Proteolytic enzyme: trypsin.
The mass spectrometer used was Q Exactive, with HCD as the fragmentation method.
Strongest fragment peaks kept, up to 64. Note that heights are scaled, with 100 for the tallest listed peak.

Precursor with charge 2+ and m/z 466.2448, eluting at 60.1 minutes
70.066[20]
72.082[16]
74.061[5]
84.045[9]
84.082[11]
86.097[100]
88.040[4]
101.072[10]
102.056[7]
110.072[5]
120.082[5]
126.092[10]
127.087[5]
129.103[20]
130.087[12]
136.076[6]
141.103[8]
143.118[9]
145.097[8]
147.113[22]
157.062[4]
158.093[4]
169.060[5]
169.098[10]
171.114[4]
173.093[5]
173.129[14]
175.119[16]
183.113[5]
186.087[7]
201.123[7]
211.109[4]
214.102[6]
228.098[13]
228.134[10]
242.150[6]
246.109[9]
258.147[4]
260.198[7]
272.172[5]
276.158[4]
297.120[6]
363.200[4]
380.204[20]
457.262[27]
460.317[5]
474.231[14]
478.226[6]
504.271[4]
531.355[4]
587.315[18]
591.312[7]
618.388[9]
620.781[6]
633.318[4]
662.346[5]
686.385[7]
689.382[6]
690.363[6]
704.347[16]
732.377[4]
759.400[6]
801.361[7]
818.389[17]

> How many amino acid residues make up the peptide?
9 residues in total.

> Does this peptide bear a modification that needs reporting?
No modification to report.

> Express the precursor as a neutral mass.
Multiplying (m/z − 1.00728) by 2 gives a neutral mass of 930.475 Da.

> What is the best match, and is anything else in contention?
SSAVLSPDR
Match confidence: confident

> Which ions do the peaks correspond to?
imm. P (70.066), imm. V (72.082), imm. L/I (86.097), imm. D (88.040), b2-H2O (157.062), y1-NH3 (158.093), y1 (175.119), b3-H2O (228.098), b3 (246.109), SAV internal (258.147), y4 (474.231), y5 (587.315), y6 (686.385)

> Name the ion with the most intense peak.
m/z 86.097 is assigned as imm. L/I, that is, the immonium ion of leucine or isoleucine.

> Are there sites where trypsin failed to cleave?
Missed sites: 0.

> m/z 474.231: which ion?
Peak m/z 474.231 -> y4: the last 4 residues (SPDR), charge 1+.